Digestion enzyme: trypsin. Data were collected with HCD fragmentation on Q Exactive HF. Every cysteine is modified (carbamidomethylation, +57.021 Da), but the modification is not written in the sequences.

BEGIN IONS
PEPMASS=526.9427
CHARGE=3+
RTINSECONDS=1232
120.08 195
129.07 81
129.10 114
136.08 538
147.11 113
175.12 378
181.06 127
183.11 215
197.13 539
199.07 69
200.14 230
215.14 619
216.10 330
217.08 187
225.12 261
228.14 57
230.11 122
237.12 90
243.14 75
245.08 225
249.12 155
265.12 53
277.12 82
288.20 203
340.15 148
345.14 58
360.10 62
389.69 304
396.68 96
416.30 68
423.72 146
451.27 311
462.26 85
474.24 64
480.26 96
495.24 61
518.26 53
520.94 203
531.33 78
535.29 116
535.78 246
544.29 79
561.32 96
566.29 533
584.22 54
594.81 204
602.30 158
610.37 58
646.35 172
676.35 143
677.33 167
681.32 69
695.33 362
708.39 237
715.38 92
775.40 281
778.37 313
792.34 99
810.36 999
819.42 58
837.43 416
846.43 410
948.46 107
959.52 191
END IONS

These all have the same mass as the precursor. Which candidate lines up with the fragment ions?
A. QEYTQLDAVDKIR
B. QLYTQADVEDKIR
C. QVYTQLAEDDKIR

QVYTQLAEDDKIR, candidate C. Number of matched b and y ions: 4 for A, 4 for B and 14 for C.

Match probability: 99%
Peak labels:
m/z 136.08: imm. Y
m/z 175.12: y_1
m/z 200.14: a_2
m/z 228.14: b_2
m/z 288.20: y_2
m/z 360.10: internal EDD
m/z 416.30: y_3
m/z 423.72: y_7^2
m/z 474.24: b_4-H2O
m/z 480.26: y_8^2
m/z 520.94: parent-H2O^3
m/z 531.33: y_4
m/z 535.29: y_9-H2O^2
m/z 535.78: y_9-NH3^2
m/z 544.29: y_9^2
m/z 594.81: y_10^2
m/z 602.30: b_5-H2O
m/z 646.35: y_5
m/z 676.35: y_11^2
m/z 715.38: b_6-H2O
m/z 775.40: y_6
m/z 846.43: y_7
m/z 959.52: y_8
Probable second peptide in the scan: SQEFVDSIK, charge 2, m/z 526.77; its peaks: y_1 147.11, b_2 216.10, b_3 345.14, y_4 462.26, y_5 561.32, y_6 708.39, y_7 837.43